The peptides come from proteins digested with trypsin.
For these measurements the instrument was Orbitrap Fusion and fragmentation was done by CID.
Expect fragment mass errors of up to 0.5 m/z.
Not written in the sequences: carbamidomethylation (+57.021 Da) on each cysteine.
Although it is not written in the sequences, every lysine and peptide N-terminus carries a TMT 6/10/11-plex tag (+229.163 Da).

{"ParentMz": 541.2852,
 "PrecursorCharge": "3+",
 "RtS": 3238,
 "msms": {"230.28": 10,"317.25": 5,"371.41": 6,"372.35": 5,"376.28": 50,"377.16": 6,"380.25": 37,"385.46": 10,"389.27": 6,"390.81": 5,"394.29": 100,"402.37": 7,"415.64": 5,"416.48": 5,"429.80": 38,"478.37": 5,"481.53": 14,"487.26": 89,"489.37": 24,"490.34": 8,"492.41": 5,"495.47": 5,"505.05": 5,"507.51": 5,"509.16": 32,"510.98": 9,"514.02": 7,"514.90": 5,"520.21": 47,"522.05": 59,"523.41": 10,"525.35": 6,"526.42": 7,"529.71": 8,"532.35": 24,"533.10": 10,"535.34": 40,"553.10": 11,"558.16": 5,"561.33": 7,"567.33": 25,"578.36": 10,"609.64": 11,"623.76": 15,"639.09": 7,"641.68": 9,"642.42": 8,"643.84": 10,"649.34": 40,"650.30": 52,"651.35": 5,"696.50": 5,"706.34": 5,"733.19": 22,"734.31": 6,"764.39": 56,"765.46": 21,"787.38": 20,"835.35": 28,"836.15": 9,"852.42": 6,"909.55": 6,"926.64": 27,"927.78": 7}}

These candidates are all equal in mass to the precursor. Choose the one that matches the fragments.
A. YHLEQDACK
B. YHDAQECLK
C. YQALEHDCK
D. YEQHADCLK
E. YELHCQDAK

D. Number of matched b and y ions: 4 for A, 7 for B, 4 for C, 13 for D and 3 for E.

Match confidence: 99%
Explained peaks: 376.28 y1+, 489.37 y2+, 649.34 y3+, 764.39 y4+, 835.35 y5+, 650.30 b3+, 787.38 b4+, 394.29 b4++, 429.80 b5++, 567.33 b7++, 623.76 b8++, 487.26 b6++ or y6++, 535.34 p-H2O+++, 377.16 y1+ 13C, 490.34 y2+ 13C, 651.35 b3+ 13C, 765.46 y4+ 13C, 836.15 y5+ 13C